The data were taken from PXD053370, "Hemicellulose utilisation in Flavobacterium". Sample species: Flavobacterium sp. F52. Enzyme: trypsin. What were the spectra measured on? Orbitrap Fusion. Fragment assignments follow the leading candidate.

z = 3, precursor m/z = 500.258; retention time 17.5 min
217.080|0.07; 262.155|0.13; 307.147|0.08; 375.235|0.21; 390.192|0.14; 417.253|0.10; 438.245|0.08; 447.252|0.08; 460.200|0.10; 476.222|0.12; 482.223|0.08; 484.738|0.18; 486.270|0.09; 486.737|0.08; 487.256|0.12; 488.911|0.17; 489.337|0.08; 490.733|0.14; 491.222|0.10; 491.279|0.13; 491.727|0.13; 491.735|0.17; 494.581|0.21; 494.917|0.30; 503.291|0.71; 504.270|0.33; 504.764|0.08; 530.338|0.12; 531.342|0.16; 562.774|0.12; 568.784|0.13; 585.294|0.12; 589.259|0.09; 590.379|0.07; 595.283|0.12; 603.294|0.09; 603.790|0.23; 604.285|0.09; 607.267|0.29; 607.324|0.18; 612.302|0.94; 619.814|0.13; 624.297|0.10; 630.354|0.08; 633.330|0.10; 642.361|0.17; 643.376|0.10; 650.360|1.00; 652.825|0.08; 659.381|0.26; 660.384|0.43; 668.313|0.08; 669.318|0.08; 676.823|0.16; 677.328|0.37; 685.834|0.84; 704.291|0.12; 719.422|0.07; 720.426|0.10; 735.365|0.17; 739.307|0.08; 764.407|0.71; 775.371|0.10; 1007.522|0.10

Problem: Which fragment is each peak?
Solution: 262.16 (y2 +SR) | 375.24 (y3 +L) | 503.29 (y4 +Q) | 650.36 (y5 +F) | 764.41 (y6 +N) | 1007.52 (y8 +DK) | 504.27 (y8²⁺) | 568.78 (y9²⁺ +E) | 612.30 (y10²⁺ +S) | 685.83 (y11²⁺ +F) | 607.27 (b5) | 735.37 (b6 +K) | 562.77 (b9²⁺ +NFQ) | 486.27 (y4-NH3) | 633.33 (y5-NH3) | 438.25 (y7-NH3²⁺) | 603.29 (y10-H2O²⁺) | 603.79 (y10-NH3²⁺) | 676.82 (y11-H2O²⁺) | 677.33 (y11-NH3²⁺) | 589.26 (b5-H2O) | 494.58 (precursor-NH3³⁺) | 217.08 (internal-SE) | 460.20 (internal-SEDK) | 494.92 (precursor-NH3³⁺+i)

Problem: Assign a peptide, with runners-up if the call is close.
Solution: KFSEDKNFQLSR 99%